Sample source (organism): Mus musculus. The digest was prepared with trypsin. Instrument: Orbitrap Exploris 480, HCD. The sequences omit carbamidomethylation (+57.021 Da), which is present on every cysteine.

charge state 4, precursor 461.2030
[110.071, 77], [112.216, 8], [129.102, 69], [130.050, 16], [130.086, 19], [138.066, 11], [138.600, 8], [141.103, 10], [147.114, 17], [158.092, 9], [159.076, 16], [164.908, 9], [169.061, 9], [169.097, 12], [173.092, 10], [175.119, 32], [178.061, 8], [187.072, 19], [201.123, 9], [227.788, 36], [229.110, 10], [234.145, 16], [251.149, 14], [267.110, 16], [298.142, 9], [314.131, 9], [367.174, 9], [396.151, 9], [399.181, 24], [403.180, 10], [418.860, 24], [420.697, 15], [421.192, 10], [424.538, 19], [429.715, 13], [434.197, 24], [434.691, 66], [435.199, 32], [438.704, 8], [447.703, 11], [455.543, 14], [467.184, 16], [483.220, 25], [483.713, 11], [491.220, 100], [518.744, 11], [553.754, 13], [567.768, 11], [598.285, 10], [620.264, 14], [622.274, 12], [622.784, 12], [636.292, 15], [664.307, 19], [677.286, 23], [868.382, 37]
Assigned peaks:
y(1)+ +R	175.119
y(4)+ +GSD	434.197
y(5)+ +G	491.220
y(6)+ +E	620.264
y(7)+ +G	677.286
b(7)++	399.181
b(8)+ +A	868.382
b(8)++	434.691
b(9)++ +P	483.220
b(10)++ +A	518.744
y(1)-NH3+	158.092
int AP-CO	141.103
int SA	159.076
int EG-H2O	169.061
int AP	169.097
int EG	187.072
int EH	267.110
int PAE	298.142
int EHE	396.151
H immonium	110.071
Best hit: KDEHESAAPAEGEGGSDR
How sure: 99%
Alternative assignments: nothing close
Modified residues: none; Precursor mass error: +0.3 ppm; Bonds covered: 9 of 17; Species: Mus musculus; Neutral mass: 1840.783 Da; Residues whose order the peaks leave open: K1-A7, G15-D17